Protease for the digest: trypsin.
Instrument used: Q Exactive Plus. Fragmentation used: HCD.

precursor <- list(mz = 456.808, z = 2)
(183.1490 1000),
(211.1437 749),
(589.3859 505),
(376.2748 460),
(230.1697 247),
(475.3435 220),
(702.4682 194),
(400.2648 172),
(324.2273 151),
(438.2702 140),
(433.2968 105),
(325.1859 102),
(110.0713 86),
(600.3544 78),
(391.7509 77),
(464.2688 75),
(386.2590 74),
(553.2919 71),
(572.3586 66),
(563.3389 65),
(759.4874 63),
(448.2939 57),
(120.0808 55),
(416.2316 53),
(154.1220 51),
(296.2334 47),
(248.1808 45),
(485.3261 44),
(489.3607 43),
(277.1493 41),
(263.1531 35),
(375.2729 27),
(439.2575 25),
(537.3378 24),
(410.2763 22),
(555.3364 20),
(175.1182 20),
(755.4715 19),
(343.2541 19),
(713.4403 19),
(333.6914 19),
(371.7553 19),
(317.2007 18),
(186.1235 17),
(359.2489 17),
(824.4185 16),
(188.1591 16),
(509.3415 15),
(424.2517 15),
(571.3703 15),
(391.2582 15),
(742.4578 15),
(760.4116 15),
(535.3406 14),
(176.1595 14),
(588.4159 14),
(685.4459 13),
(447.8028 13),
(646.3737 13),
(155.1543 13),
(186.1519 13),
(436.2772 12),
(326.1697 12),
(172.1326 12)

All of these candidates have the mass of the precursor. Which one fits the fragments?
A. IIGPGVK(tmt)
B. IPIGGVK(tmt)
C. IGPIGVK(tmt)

Option B. b and y ions matched: 5 for A, 9 for B and 6 for C.

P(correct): 0.90
Identified fragments: 376.2748 is y1 | 475.3435 is y2 | 589.3859 is y4 | 702.4682 is y5 | 400.2648 is y6²⁺ | 211.1437 is b2 | 324.2273 is b3 | 438.2702 is b5 | 537.3378 is b6 | 359.2489 is y1-NH3 | 572.3586 is y4-NH3 | 685.4459 is y5-NH3 | 391.7509 is y6-NH3²⁺ | 183.1490 is a2 | 296.2334 is a3 | 410.2763 is a5 | 509.3415 is a6 | 447.8028 is parent-H2O²⁺ | 448.2939 is parent-NH3²⁺ | 325.1859 is internal-PIGG | 424.2517 is internal-PIGGV | 230.1697 is whole tag